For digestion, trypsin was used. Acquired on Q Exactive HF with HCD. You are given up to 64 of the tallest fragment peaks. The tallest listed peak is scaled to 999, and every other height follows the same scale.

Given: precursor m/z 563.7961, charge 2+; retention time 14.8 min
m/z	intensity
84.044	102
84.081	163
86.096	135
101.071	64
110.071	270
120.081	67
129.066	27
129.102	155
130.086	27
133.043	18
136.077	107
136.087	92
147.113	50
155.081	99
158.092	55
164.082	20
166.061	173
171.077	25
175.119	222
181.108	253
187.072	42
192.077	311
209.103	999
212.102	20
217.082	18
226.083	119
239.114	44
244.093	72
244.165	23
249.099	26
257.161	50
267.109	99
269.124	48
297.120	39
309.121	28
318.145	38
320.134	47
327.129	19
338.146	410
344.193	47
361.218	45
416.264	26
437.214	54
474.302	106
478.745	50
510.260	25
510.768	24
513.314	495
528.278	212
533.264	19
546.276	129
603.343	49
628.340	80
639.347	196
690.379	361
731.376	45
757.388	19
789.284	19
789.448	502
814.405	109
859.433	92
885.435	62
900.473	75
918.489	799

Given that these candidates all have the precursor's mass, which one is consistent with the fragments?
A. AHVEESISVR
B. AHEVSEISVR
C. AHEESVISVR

Selected: B, AHEVSEISVR.

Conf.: 0.99
Peak labels: 175.12 (y1); 361.22 (y3); 474.30 (y4); 603.34 (y5); 690.38 (y6); 789.45 (y7); 918.49 (y8); 528.28 (y9^2); 209.10 (b2); 338.15 (b3); 437.21 (b4); 158.09 (y1-NH3); 257.16 (y2-NH3); 344.19 (y3-NH3); 900.47 (y8-H2O); 320.13 (b3-H2O); 318.15 (b6-H2O^2); 181.11 (a2); 217.08 (int(SE)); 239.11 (int(HE-CO)); 249.10 (int(HE-H2O)); 267.11 (int(HE)); 84.04 (imm. E-H2O); 86.10 (imm. L/I); 110.07 (imm. H)